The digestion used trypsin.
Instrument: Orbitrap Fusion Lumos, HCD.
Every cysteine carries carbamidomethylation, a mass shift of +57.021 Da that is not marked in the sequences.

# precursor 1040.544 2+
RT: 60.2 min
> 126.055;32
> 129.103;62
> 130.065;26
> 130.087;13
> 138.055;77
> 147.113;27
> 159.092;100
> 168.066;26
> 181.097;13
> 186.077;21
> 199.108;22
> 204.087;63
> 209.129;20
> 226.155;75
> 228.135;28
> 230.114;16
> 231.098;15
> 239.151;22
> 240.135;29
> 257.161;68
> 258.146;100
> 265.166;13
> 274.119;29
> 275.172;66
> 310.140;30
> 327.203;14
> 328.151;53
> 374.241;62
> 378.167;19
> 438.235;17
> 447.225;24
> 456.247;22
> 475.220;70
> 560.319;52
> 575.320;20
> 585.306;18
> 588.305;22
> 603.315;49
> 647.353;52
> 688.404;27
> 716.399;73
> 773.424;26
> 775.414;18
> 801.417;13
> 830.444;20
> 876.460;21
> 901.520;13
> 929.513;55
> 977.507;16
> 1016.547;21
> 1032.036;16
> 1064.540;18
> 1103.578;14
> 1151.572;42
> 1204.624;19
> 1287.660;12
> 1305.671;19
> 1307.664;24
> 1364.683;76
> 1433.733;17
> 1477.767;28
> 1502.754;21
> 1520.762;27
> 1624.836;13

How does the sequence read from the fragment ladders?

Precursor at m/z 1040.544 and 2+, hence neutral mass 2079.073 Da.

y ladder, starting at 19.018 for water plus a proton, read from the C-terminus:
y1 147.113: +128.095 = K
y2 275.172: +128.059 = Q
y3 374.241: +99.069 = V
y4 560.319: +186.078 = W
y5 647.353: +87.034 = S
y6 775.414: +128.061 = Q
y7 876.460: +101.046 = T
y8 977.507: +101.047 = T
y9 1064.540: +87.033 = S
y10 1151.572: +87.032 = S
y(n) 1307.664: +156.092 = maybe R, or G + V; order not shown
y(n) 1364.683: +57.019 = G
y(n) 1477.767: +113.084 = L/I
y(n) 1624.836: +147.069 = F
From the last y ion to the intact peptide (MH+): 455.24 = a stretch that the mass alone does not identify

The b ions, taken from the N-terminus, build up from a proton (1.007):
b2 226.155: +225.148 = maybe K + P; order not shown
b3 327.203: +101.048 = T
b4 456.247: +129.044 = E
b5 603.315: +147.068 = F
b6 716.399: +113.084 = L/I
b7 773.424: +57.025 = G
b8 830.444: +57.020 = G
b9 929.513: +99.069 = V
b10 1016.547: +87.034 = S
b11 1103.578: +87.031 = S
b12 1204.624: +101.046 = T
b13 1305.671: +101.047 = T
b14 1433.733: +128.062 = Q
b15 1520.762: +87.029 = S

Reading, N- to C-terminus: [gap 225.148]TEFLGGVSSTTQSWVQK (unresolved stretches are given as masses). L stands for leucine or isoleucine, which have the same mass.

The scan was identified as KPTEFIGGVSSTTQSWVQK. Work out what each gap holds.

KP accounts for the 225.148 gap (calc. 225.148).
Peptide mass: 2079.064 Da (calculated).

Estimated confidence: confident, 99%
Interpreted peaks: 129.103 -> y1-H2O, 130.087 -> y1-NH3, 147.113 -> y1, 159.092 -> imm(W), 181.097 -> PT-H2O internal, 199.108 -> PT internal, 209.129 -> b2-NH3, 226.155 -> b2, 228.135 -> VQ internal, 230.114 -> TQ internal, 231.098 -> TE internal, 257.161 -> y2-H2O, 258.146 -> y2-NH3, 274.119 -> SW internal, 275.172 -> y2, 310.140 -> PTE-H2O internal, 327.203 -> b3, 328.151 -> PTE internal, 374.241 -> y3, 378.167 -> TEF internal, 438.235 -> b4-H2O, 447.225 -> EFIG internal, 456.247 -> b4, 475.220 -> PTEF internal, 560.319 -> y4, 575.320 -> a5, 585.306 -> b5-H2O, 588.305 -> PTEFI internal, 603.315 -> b5, 647.353 -> y5, 688.404 -> a6, 716.399 -> b6, 773.424 -> b7, 775.414 -> y6, 830.444 -> b8, 876.460 -> y7, 901.520 -> a9, 929.513 -> b9, 977.507 -> y8, 1016.547 -> b10, 1032.036 -> prec-NH3(2+), 1064.540 -> y9, 1103.578 -> b11, 1151.572 -> y10, 1204.624 -> b12, 1287.660 -> b13-H2O, 1305.671 -> b13, 1307.664 -> y12, 1364.683 -> y13, 1433.733 -> b14, 1477.767 -> y14, 1502.754 -> b15-H2O, 1520.762 -> b15, 1624.836 -> y15